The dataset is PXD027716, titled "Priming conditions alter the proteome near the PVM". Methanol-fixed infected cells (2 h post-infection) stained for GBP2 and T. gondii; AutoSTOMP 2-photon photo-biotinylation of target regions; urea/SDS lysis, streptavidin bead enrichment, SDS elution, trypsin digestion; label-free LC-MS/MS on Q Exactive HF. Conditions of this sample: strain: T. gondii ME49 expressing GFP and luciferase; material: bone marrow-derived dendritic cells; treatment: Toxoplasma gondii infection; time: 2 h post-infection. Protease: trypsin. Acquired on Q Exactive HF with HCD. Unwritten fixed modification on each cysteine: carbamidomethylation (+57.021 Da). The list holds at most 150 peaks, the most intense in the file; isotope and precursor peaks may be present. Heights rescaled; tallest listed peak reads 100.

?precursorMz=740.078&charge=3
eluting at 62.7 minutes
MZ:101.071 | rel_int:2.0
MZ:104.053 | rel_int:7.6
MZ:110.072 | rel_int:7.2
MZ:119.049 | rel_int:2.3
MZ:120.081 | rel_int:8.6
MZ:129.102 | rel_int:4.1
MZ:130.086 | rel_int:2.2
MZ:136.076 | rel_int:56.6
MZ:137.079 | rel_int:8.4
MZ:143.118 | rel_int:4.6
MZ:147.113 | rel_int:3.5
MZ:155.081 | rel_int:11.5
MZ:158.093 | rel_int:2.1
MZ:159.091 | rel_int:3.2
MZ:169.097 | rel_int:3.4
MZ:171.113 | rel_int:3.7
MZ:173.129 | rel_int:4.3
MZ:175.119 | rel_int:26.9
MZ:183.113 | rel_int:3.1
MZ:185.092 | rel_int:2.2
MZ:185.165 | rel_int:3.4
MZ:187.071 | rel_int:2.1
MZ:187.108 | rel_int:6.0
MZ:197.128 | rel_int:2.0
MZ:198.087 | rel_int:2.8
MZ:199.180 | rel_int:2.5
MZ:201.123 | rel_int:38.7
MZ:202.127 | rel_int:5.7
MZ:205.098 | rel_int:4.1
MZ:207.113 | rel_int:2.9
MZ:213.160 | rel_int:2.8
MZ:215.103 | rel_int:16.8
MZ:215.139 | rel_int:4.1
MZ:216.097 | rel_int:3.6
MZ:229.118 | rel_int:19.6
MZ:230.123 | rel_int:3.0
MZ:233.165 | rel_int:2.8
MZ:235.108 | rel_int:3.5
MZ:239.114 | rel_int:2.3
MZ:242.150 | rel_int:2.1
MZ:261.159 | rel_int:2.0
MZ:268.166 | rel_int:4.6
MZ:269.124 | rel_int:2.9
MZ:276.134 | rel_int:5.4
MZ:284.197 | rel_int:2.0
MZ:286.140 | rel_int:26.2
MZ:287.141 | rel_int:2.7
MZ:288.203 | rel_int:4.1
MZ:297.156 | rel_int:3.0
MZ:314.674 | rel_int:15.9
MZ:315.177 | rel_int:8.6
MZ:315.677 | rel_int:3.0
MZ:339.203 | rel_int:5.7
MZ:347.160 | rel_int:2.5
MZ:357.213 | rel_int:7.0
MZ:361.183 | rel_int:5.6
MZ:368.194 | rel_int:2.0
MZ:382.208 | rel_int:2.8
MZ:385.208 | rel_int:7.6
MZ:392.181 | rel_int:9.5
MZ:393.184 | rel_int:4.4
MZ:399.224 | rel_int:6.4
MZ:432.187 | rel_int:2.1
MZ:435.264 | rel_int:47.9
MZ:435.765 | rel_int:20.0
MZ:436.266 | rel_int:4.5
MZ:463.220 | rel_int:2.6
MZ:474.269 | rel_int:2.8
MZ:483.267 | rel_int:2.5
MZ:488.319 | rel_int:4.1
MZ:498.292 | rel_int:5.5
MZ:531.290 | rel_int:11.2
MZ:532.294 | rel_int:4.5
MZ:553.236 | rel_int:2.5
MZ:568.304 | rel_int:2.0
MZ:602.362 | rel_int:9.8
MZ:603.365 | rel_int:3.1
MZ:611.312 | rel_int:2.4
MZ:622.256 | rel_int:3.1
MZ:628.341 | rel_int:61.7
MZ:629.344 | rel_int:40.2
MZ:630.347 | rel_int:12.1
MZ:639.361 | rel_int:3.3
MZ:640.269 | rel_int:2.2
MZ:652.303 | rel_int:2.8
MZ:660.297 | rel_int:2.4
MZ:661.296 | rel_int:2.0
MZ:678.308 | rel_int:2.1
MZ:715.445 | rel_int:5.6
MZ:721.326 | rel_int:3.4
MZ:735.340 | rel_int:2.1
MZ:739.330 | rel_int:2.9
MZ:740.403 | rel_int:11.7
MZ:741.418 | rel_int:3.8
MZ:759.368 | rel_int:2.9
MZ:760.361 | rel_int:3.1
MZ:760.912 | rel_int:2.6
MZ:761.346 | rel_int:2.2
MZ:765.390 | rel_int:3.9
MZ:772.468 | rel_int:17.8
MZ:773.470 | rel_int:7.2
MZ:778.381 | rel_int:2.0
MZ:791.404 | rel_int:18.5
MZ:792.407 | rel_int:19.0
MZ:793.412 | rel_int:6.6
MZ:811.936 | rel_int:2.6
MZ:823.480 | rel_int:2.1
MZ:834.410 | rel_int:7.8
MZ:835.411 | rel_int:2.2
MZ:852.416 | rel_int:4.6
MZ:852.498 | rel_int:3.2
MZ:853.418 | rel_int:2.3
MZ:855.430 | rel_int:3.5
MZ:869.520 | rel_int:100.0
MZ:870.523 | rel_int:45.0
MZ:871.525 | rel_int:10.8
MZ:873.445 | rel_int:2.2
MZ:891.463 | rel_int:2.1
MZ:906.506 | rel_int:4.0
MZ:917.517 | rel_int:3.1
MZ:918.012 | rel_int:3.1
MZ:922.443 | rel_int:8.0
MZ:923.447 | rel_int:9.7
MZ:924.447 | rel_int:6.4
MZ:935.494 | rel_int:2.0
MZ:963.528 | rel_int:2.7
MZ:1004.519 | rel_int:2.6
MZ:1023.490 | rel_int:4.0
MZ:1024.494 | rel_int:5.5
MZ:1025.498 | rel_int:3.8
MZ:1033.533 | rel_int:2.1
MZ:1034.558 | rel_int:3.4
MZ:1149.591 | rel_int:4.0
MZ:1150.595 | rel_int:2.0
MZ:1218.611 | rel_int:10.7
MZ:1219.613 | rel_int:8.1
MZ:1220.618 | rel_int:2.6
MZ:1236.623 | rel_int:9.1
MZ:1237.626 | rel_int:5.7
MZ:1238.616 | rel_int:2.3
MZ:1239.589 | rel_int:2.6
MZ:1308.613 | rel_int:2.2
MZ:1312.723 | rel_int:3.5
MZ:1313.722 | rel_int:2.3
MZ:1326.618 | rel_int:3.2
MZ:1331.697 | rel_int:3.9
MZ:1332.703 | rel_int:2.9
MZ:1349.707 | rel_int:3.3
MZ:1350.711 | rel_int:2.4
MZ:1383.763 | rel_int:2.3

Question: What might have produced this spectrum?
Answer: VDAVLVTHAGADSLPGLNSLLR
Match probability: 99%

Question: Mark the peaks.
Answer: 175.119 -> y1, 288.203 -> y2, 488.319 -> y4, 602.362 -> y5, 715.445 -> y6, 772.468 -> y7, 869.520 -> y8, 435.264 -> y8 2+, 1312.723 -> y13, 1383.763 -> y14, 760.912 -> y15 2+, 917.517 -> y18 2+, 215.103 -> b2, 286.140 -> b3, 385.208 -> b4, 498.292 -> b5, 906.506 -> b9, 963.528 -> b10, 1034.558 -> b11, 1149.591 -> b12, 1236.623 -> b13, 1349.707 -> b14, 158.093 -> y1-NH3, 852.498 -> y8-NH3, 1218.611 -> b13-H2O, 1331.697 -> b14-H2O, 187.108 -> a2, 357.213 -> a4, 143.118 -> AV-CO internal, 155.081 -> PG internal, 171.113 -> AV internal, 173.129 -> VT-CO internal, 183.113 -> VT-H2O internal, 185.165 -> VL-CO internal, 187.071 -> DA internal, 201.123 -> VT internal, 213.160 -> VL internal, 239.114 -> TH internal, 268.166 -> LPG internal, 284.197 -> AVL internal, 382.208 -> PGLN internal, 399.224 -> DAVL internal, 110.072 -> H immonium, 202.127 -> VT internal isotope, 287.141 -> b3 isotope, 435.765 -> y8 2+ isotope, 436.266 -> y8 2+ 2nd isotope, 603.365 -> y5 isotope, 773.470 -> y7 isotope, 870.523 -> y8 isotope, 871.525 -> y8 2nd isotope, 918.012 -> y18 2+ isotope, 1150.595 -> b12 isotope, 1219.613 -> b13-H2O isotope, 1220.618 -> b13-H2O 2nd isotope, 1237.626 -> b13 isotope, 1313.722 -> y13 isotope, 1332.703 -> b14-H2O isotope, 1350.711 -> b14 isotope
Likely also present: DLYANTVLSGGTTMYPGIADR/3 at m/z 739.03, with 229.118 -> b2, 361.183 -> y3, 392.181 -> b3, 463.220 -> b4, 474.269 -> y4, 531.290 -> y5, 628.341 -> y6, 678.308 -> b6, 791.404 -> y7, 922.443 -> y8, 1023.490 -> y9